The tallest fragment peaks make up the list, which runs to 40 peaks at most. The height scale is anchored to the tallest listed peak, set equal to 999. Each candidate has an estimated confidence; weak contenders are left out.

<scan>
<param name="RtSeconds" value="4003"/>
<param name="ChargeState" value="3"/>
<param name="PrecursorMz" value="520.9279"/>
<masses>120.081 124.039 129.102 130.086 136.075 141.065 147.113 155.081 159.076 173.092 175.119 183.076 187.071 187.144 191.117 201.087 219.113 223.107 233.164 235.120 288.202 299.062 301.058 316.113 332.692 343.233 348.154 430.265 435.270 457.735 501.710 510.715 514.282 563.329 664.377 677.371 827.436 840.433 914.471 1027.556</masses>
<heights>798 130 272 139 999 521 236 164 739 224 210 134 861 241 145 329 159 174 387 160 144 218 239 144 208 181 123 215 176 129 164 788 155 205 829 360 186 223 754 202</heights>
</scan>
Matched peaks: {"147.11": "y1", "343.23": "y3", "430.27": "y4", "664.38": "y6", "332.69": "y6(2+)", "827.44": "y7", "914.47": "y8", "457.74": "y8(2+)", "1027.56": "y9", "514.28": "y9(2+)", "187.07": "b2", "316.11": "b3", "129.10": "y1-H2O", "130.09": "y1-NH3", "159.08": "a2", "191.12": "int(AF-CO)", "219.11": "int(AF)", "235.12": "int(PH)", "348.15": "int(EAF)", "120.08": "imm F", "136.08": "imm Y"}
Candidate peptides:
1) GEEAFISYPHSPVK	0.99
Share of listed intensity explained: 60%
Organism: Bacillus atrophaeus
Observed mass: 1559.762 Da
Order not fixed by the main ion series: G1-E2, A4-F5, P9-H10, P12-V13
Likely interfering peptide: EAYNQFLR [z=2] - y1 175.12, b2 201.09, y2 288.20, y3 435.27, y4 563.33, y5 677.37, y6 840.43

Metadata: Sample species: Bacillus atrophaeus ATCC 9372. Experimental condition: strain: ATCC 9372; material: spores; extract: SDS-PAGE single band, trypsin digest. Protease: trypsin. Note that the instrument was Q Exactive HF.